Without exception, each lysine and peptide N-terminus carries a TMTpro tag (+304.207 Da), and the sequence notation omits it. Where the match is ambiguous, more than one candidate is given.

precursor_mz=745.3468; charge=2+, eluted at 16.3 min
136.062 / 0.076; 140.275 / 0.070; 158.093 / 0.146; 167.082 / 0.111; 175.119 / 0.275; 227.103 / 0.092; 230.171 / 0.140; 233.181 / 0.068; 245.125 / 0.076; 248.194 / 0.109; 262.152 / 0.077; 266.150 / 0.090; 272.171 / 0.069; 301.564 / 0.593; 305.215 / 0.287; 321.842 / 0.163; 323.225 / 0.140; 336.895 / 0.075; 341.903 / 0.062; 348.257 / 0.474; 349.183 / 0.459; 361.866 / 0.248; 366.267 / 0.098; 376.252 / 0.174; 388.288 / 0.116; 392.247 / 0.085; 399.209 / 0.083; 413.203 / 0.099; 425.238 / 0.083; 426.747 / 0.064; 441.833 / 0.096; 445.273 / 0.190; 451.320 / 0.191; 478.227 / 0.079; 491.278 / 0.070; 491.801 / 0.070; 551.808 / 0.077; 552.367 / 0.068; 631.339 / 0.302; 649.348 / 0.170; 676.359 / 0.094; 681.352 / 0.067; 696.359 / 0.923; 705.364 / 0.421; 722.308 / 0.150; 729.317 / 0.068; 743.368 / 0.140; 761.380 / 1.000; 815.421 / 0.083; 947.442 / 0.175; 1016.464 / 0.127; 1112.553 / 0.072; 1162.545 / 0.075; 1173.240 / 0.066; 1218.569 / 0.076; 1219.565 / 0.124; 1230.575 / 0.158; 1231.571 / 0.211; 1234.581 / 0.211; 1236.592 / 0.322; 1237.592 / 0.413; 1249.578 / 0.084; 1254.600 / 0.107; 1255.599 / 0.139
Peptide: AS[+79.9663]GEPSVESSR
P(correct): 0.99
Formula: C51[13C]7H98N15[15N]2O26P
Monoisotopic mass: 1488.6782 Da
Error: +0.6 ppm
Explained intensity: 46%
Bonds covered: 7 of 10
From protein: Dihydropyrimidinase-related protein 2 (Dpysl2, A0AAQ4VMY7)
Location: 85-95
Species: Mus musculus
Residues the ladder does not order: G3-E4, P5-V7
Interpreted peaks:
m/z 175.119: y1 +R
m/z 262.152: y2 +S
m/z 349.183: y3 +S
m/z 478.227: y4 +E
m/z 761.380: y7 +PSV
m/z 947.442: y9 +GE
m/z 376.252: b1 +A
m/z 729.317: b4 +S[+79.9663]GE
m/z 158.093: y1-NH3
m/z 245.125: y2-NH3
m/z 743.368: y7-H2O
m/z 1016.464: y10-H3PO4
m/z 445.273: b2-H3PO4
m/z 631.339: b4-H3PO4
m/z 815.421: b6-H3PO4
m/z 348.257: a1
m/z 696.359: precursor-H3PO4²⁺
m/z 227.103: int EP
m/z 413.203: int EPSV
m/z 305.215: intact tag

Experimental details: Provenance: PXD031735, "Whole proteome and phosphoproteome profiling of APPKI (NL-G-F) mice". The sample was obtained from Mus musculus. Sample conditions: material: brain. Protease for the digest: trypsin. Mass spectrometer: Q Exactive HF. Fragmentation method: HCD.